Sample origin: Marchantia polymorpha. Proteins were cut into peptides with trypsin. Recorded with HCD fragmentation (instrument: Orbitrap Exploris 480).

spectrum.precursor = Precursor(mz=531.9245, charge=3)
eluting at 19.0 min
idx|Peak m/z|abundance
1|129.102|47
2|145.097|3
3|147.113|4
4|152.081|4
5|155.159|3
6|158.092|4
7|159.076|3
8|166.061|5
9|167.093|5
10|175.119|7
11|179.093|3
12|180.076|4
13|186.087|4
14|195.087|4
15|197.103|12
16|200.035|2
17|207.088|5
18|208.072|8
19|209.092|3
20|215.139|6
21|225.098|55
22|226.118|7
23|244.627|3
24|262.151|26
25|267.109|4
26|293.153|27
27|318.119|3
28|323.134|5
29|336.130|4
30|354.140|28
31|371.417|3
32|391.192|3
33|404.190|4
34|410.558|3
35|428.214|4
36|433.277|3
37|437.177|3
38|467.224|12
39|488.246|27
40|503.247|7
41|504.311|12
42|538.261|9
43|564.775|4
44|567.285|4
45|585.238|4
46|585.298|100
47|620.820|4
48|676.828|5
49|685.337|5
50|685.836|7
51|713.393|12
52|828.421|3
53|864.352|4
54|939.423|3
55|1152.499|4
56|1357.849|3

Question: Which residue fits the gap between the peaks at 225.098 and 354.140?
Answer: The gap comes to 129.042. The residue that fits is glutamate (E), residue mass 129.043.

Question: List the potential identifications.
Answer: SHELANNDKPPESR
Match probability: 99%

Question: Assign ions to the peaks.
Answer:
175.119 → y1
262.151 → y2
391.192 → y3
488.246 → y4
244.627 → y4++
585.298 → y5
293.153 → y5++
713.393 → y6
828.421 → y7
620.820 → y11++
685.337 → y12++
225.098 → b2
354.140 → b3
467.224 → b4
538.261 → b5
158.092 → y1-NH3
567.285 → y5-H2O
676.828 → y12-NH3++
207.088 → b2-H2O
336.130 → b3-H2O
864.352 → b8-NH3
197.103 → a2
186.087 → int. AN
267.109 → int. HE
428.214 → int. ELAN
685.836 → y12++ M+1

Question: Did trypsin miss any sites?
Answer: It has none.